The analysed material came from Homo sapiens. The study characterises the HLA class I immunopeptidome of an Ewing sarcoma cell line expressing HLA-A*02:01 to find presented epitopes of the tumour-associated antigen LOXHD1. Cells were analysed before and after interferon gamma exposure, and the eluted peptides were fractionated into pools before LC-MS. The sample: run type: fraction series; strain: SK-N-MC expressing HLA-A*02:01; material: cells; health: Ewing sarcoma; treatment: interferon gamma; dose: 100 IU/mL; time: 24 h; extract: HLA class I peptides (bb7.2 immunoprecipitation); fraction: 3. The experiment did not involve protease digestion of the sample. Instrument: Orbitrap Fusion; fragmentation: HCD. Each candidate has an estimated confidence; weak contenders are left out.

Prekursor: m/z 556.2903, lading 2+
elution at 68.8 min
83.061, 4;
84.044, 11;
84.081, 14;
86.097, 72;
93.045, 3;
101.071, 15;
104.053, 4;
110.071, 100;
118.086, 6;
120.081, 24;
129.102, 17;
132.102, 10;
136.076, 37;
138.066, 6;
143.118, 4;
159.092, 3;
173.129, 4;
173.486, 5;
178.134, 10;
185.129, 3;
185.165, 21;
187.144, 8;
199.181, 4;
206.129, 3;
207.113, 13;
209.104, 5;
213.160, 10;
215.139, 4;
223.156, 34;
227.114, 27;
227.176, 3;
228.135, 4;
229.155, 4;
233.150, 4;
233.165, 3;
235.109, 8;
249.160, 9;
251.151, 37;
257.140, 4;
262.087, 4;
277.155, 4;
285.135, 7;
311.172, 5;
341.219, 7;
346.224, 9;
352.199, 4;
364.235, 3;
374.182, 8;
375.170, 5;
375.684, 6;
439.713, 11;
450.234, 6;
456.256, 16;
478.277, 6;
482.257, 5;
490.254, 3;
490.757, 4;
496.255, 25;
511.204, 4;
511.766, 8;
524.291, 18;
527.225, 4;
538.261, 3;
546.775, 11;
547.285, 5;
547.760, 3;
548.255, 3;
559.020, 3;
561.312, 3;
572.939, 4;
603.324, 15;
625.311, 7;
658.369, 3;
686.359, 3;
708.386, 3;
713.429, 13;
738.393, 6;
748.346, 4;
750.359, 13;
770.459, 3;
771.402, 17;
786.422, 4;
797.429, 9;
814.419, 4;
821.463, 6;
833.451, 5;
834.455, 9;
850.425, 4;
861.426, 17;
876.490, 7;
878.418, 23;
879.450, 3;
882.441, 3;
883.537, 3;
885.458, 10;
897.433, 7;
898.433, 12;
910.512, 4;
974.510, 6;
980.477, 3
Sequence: HLLNM[+15.9949]IFHA
Posterior probability: 99%
Also possible: nothing close
Formula: C51H78N14O12S
Calculated monoisotopic mass: 1110.5644 Da
Precursor mass error: +1.4 ppm
Explained intensity: 45%
Bond coverage: 8 of 8
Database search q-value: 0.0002
Protein match: Protein O-mannosyl-transferase TMTC3 (TMTC3, Q6ZXV5)
Position in protein: 93-101
Measured neutral mass: 1110.566 Da
Fragment ions:
86.097,immonium L/I
104.053,immonium M
110.071,immonium H
120.081,immonium F
209.104,y2-H2O
223.156,a2
227.114,y2
251.151,b2
341.219,int LLN
346.224,b3-H2O
364.235,b3
374.182,y3
375.170,int LNM[+15.9949]
478.277,b4
511.766,b8++
524.291,precursor-CH4SO++
547.285,precursor-H2O++
561.312,b5-CH4SO
625.311,b5
738.393,b6
748.346,y6
797.429,y7-CH4SO
821.463,b7-CH4SO
861.426,y7
885.458,b7
910.512,y8-CH4SO
974.510,y8